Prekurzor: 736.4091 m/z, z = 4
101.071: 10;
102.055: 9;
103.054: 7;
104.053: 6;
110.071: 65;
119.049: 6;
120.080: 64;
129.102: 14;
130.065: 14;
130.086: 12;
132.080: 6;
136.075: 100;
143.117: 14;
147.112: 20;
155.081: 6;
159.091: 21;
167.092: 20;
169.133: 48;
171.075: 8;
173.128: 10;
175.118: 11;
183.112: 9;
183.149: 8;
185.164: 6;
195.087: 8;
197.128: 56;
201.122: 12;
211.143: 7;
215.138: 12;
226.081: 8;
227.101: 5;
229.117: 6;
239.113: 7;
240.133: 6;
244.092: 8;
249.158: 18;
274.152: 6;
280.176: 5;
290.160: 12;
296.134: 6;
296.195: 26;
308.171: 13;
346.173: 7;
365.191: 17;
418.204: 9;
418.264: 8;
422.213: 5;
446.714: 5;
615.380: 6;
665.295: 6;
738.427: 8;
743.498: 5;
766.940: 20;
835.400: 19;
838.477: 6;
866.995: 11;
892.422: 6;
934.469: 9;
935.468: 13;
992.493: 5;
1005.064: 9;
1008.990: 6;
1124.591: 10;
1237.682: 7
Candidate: GLHGINQDVYLSLPVVLGENGITH[+57.0215]IVK, probability 0.30
Explained peaks:
mz,ion
101.07,Q immonium
102.06,E immonium
110.07,H immonium
129.10,y1-18
130.09,y1-17
136.08,Y immonium
143.12,a2
147.11,y1
280.18,a3
290.16,b3-18
296.20,PVV internal
308.17,b3
365.19,b4
418.20,b8(2+)
422.21,HGIN internal
766.94,y14(2+)
835.40,b8
867.00,y16(2+)
934.47,b9
1005.06,y18(2+)
1124.59,y10
1237.68,y11

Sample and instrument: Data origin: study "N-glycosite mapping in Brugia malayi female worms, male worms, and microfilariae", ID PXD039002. The sample was sourced from Brugia malayi. Sample details: material: microfilariae; time: microfilariae; treatment: PNGase F deglycosylation in 18O water; extract: total tryptic peptides (no enrichment). Proteins were cut into peptides with trypsin. MS/MS on Q Exactive, fragmentation by HCD.